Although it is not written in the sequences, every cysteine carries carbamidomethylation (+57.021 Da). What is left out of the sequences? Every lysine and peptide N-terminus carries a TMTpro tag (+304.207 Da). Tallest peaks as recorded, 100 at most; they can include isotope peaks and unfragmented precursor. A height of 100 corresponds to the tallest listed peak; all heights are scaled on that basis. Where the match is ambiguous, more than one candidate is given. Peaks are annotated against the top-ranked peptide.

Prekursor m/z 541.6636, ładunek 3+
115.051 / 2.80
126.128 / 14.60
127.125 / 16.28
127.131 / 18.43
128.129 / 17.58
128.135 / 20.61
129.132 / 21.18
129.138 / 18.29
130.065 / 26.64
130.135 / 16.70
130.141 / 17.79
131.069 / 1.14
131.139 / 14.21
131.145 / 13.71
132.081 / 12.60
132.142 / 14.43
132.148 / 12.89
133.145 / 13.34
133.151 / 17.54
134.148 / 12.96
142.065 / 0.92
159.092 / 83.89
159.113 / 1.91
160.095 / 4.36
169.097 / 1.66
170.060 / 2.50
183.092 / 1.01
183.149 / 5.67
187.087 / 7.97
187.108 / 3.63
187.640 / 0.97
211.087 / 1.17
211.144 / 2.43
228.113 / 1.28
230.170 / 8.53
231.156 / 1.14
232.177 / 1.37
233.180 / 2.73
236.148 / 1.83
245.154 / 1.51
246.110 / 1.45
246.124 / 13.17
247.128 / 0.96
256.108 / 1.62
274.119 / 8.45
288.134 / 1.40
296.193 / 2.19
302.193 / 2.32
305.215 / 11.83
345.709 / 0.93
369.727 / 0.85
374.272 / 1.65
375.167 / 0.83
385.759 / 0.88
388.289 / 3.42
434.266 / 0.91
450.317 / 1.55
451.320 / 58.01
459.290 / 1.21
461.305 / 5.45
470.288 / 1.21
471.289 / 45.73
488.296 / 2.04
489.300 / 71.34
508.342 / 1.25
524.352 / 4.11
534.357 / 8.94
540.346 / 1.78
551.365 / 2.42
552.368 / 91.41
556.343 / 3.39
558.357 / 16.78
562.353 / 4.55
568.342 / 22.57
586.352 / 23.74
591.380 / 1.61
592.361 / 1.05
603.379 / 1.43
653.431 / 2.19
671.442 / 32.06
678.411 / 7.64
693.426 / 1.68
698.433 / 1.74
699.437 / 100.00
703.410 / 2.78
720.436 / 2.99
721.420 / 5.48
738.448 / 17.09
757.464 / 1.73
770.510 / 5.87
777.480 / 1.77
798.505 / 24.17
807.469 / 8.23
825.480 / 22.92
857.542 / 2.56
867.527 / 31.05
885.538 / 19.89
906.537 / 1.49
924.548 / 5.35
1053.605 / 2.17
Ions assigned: y1+ 451.32, y2+ 552.37, y3+ 738.45, y3++ 369.73, y4+ 825.48, y5+ 924.55, b2+ 489.30, b3+ 586.35, b4+ 699.44, b5+ 798.51, b6+ 885.54, y2-H2O+ 534.36, y3-H2O+ 720.44, y3-NH3+ 721.42, y4-H2O+ 807.47, y5-H2O+ 906.54, b2-H2O+ 471.29, b3-H2O+ 568.34, b6-H2O+ 867.53, b7-H2O+ 1053.61, a1+ 374.27, a2+ 461.31, a3+ 558.36, a4+ 671.44, a5+ 770.51, a6+ 857.54, int VS-CO 159.11, int VS-H2O 169.10, int PI-CO 183.15, int VS 187.11, int PI 211.14, int SW-CO 246.12, int SW-H2O 256.11, int SW 274.12, int WT 288.13, int SWT 375.17, W immonium 159.09, cleaved tag 305.22, reporter 126.13, reporter 127.13, reporter 127.13, reporter 128.13, reporter 128.14, reporter 129.13, reporter 129.14, reporter 130.14, reporter 130.14, reporter 131.14, reporter 131.15, reporter 132.14, reporter 132.15, reporter 133.15, reporter 133.15, reporter 134.15, W immonium iso1 160.10, int SW-CO iso1 247.13
Shortlist:
* PSPIVSWTK (0.99)
Mods: only the fixed ones
Formula: C64[13C]14H125N13[15N]4O19
Share of listed intensity explained: 88%
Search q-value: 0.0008
Protein: Titin (TTN, A0A9F5I8Y1)
Residues: 25109-25117
Organism: Python bivittatus
Neutral mass: 1621.969 Da

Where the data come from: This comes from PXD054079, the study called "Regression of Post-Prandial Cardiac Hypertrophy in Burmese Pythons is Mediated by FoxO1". The biological material was derived from Python bivittatus. Sample conditions: material: heart ventricle tissue; mixed: pooled feeding timepoints (TMT multiplex). The proteins were cleaved with trypsin. Instrument = Q Exactive HF-X. Where isotope peaks gave a fragment's charge, it was converted to its singly charged m/z.